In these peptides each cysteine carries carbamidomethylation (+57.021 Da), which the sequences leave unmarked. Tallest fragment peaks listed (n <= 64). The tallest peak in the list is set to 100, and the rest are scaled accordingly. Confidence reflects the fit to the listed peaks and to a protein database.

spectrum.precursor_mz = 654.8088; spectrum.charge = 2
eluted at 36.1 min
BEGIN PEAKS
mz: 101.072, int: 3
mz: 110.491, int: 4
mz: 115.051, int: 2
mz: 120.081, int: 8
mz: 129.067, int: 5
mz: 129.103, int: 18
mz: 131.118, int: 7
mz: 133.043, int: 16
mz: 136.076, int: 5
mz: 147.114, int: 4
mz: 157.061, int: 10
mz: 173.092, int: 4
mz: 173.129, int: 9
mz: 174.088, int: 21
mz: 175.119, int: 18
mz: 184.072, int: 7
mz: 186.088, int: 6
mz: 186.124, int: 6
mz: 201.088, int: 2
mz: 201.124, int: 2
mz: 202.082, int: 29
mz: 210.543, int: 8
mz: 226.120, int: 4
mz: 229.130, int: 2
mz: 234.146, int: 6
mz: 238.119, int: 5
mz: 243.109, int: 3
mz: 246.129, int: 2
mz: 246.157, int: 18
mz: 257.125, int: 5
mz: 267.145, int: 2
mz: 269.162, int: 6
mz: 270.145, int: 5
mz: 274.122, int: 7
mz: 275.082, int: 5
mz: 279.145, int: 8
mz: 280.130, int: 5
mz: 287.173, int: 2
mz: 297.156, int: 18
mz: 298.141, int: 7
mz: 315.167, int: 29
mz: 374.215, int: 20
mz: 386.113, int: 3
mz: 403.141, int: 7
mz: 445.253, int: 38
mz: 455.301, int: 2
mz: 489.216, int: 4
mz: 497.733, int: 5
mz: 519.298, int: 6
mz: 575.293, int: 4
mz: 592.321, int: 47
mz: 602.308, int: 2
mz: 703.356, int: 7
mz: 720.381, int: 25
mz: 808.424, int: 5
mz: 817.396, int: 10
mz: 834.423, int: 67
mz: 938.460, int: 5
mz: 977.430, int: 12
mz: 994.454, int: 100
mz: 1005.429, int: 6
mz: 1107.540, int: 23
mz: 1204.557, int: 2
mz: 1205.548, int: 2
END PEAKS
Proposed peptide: NSLCNQFAQAR [99%]
Modifications: only the fixed ones | Molecular formula: C53H85N19O18S | Precursor error: -0.8 ppm | Bond coverage: 9 of 10 | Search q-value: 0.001 | Source protein: Spore coat peptide assembly protein CotJB 2 (cotJB2, Q181Y6) | Precursor neutral mass: 1307.603 Da | Order taken from the database: N1-S2
What each peak is:
101.072,imm(Q)
120.081,imm(F)
133.043,imm(C(cam))
173.129,int SL-CO
174.088,a2
175.119,y1
184.072,b2-H2O
201.124,int SL
202.082,b2
229.130,y2-NH3
243.109,int NQ
246.129,int LC-CO
246.157,y2
274.122,int LC
275.082,int CN
287.173,a3
297.156,b3-H2O
298.141,b3-NH3
315.167,b3
374.215,y3
403.141,int CNQ
445.253,y4
489.216,y8-NH3++
497.733,y8++
575.293,y5-NH3
592.321,y5
703.356,y6-NH3
720.381,y6
817.396,y7-NH3
834.423,y7
977.430,y8-NH3
994.454,y8
1107.540,y9

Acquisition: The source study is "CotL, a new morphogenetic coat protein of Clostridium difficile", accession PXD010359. Organism: Clostridioides difficile 630. The sample: strain: 630; material: spores; extract: total spore proteins, urea 8 M. enzyme=trypsin. Acquisition: HCD on Q Exactive HF.